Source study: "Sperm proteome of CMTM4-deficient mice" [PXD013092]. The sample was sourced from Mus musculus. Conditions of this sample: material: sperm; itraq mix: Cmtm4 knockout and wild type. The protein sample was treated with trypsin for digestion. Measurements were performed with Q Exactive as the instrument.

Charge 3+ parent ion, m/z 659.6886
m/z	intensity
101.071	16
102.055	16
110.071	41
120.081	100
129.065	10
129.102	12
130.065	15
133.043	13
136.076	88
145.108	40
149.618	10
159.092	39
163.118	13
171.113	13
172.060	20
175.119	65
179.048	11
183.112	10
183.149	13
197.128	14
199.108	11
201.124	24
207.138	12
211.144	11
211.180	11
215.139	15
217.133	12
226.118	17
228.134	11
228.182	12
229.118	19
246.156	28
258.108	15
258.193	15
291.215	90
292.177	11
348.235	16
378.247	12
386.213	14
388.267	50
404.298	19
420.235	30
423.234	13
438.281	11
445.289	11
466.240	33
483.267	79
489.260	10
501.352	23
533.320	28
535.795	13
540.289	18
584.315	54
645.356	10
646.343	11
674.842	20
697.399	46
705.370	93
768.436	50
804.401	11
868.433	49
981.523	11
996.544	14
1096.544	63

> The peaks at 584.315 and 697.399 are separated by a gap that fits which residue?
Taking the difference yields 113.084, in agreement with leucine or isoleucine (L/I), residue mass 113.084.

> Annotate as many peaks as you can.
y1 (175.119); y3 (386.213); y4 (483.267); y5 (584.315); y6 (697.399); y7 (768.436); y9 (996.544); b1 (292.177); b2 (420.235); b3 (533.320); b5 (705.370); b6 (868.433); b7 (981.523); b8 (1096.544); y4-NH3 (466.240); int(IG) (171.113); int(IT-H2O) (197.128); int(TP) (199.108); int(LD-CO) (201.124); int(IT) (215.139); int(LD) (229.118); imm Q (101.071); imm F (120.081); imm Y (136.076); whole tag (145.108)

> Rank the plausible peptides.
#1 [+144.1021]-FQIGDYLDIAITPPNR (prob. 99%)

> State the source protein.
Histone deacetylase complex subunit SAP18 (Sap18, O55128), residues 127 to 142 (not unique: other genes encoding it, 1).

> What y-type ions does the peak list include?
y1, y3, y4, y5, y6, y7 and y9.

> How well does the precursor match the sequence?
Theory gives m/z 659.6902; the error is then -2.5 ppm.

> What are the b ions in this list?
b1, b2, b3, b5, b6, b7 and b8.